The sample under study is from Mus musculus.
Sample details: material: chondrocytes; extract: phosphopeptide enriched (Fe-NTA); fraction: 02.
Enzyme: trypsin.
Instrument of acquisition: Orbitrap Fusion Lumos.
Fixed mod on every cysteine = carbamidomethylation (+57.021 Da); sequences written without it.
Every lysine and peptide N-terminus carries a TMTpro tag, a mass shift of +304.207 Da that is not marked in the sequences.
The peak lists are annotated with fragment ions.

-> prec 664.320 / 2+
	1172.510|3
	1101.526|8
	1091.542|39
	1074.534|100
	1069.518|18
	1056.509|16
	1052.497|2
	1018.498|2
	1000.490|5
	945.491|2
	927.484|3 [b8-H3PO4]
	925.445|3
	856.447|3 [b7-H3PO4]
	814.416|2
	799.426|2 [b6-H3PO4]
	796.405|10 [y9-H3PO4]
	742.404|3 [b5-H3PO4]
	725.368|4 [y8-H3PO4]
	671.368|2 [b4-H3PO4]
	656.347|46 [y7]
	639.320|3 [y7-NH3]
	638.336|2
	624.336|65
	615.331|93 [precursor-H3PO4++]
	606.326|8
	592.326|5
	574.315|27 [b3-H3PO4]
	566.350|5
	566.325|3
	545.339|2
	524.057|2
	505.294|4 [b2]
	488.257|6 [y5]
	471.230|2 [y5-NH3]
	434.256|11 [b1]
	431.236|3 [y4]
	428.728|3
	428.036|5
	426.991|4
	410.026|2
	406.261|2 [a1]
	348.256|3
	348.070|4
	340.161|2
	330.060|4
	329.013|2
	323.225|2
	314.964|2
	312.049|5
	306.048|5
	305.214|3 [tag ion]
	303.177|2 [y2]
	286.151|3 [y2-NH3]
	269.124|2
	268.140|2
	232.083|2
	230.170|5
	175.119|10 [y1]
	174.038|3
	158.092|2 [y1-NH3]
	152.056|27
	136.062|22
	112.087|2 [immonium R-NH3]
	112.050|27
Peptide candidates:
#1 EAS(+79.97)PAGGAQR	very high
Monoisotopic mass: 1326.6254 Da
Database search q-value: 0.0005
Observed mass: 1326.625 Da
Stretches of unproven order: P4-A5, G7-A8